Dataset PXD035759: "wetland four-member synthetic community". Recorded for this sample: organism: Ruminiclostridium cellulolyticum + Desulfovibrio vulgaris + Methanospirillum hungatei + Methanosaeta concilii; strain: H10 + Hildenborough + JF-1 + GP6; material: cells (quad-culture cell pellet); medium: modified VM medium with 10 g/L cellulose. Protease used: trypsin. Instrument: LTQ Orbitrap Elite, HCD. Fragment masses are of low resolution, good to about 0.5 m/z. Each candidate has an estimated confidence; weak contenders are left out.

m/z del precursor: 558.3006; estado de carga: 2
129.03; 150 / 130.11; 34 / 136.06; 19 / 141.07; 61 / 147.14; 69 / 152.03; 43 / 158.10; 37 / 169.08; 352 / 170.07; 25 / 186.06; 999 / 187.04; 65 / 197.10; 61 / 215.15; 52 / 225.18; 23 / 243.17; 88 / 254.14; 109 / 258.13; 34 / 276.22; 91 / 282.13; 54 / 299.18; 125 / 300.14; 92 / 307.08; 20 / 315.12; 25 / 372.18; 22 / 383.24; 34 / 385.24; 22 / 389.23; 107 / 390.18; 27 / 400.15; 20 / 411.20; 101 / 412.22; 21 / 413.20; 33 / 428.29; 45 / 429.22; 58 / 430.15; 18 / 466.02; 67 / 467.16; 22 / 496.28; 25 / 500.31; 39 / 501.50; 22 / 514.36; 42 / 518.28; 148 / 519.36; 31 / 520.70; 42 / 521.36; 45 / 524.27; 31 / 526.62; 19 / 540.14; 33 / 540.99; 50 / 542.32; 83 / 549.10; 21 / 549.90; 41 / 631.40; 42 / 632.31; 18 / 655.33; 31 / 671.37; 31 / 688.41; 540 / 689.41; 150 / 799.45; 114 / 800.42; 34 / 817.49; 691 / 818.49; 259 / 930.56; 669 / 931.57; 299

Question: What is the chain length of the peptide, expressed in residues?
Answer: It contains 10 residues.

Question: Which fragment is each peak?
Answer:
  129.03 y1-18
  147.14 y1
  158.10 a2
  169.08 b2-17
  186.06 b2
  258.13 y2-18
  276.22 y2
  282.13 b3-17
  299.18 b3
  372.18 y3-17
  389.23 y3
  390.18 y3+i
  411.20 b4-17
  412.22 b4-17+i
  428.29 b4
  500.31 y4-18
  518.28 y4
  519.36 y4+i
  631.40 y5
  632.31 y5+i
  671.37 y6-17
  688.41 y6
  689.41 y6+i
  799.45 y7-18
  817.49 y7
  818.49 y7+i
  930.56 y8
  931.57 y8+i

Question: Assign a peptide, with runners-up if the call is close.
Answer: GQIEGIEIEK - near certain, 99%

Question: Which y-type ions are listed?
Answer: y1, y2, y3, y4, y5, y6, y7 and y8.